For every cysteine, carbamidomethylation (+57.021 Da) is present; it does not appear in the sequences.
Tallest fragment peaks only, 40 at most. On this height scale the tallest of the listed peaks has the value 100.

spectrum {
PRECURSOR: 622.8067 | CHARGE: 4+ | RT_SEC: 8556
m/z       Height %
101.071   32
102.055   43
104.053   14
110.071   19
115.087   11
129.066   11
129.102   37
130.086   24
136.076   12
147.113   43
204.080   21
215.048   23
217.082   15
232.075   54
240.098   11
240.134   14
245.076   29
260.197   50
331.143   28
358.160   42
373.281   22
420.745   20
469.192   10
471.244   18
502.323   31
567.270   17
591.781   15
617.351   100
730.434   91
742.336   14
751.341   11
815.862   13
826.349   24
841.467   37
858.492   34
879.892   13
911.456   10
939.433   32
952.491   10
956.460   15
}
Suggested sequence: ACVVHGSDLKDMTSEQLDEILK
Match confidence: 99%
Runners-up: none
Calculated mass: 2487.1985 Da | Explained intensity: 88% | Bond coverage: 14 of 21 | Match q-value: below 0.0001 | Protein: Sodium/potassium-transporting ATPase subunit alpha-2 (ATP1A2, P50993) | Residues: 659-680 | Neutral mass: 2487.198 Da | Residues the ladder does not order: A1-C2, V4-H5, G6-D8, K10-D11, M12-S14
Ion assignments: 101.071 -> Q immonium; 102.055 -> E immonium; 104.053 -> M immonium; 110.071 -> H immonium; 129.102 -> y_1-H2O; 130.086 -> y_1-NH3; 147.113 -> y_1; 204.080 -> a_2; 217.082 -> internal-SE; 232.075 -> b_2; 245.076 -> internal-DE; 260.197 -> y_2; 331.143 -> b_3; 358.160 -> internal-LDE; 373.281 -> y_3; 420.745 -> y_7-H2O++; 471.244 -> internal-LDEI; 502.323 -> y_4; 567.270 -> b_5; 591.781 -> b_11++; 617.351 -> y_5; 730.434 -> y_6; 742.336 -> b_14-H2O++; 751.341 -> b_14++; 815.862 -> b_15++; 826.349 -> b_8; 841.467 -> y_7-NH3; 858.492 -> y_7; 879.892 -> b_16++; 939.433 -> b_9

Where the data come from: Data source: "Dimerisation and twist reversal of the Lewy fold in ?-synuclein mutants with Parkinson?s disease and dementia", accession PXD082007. Source organism: Homo sapiens. Enzyme used for proteolysis: trypsin. MS/MS fragmentation: HCD.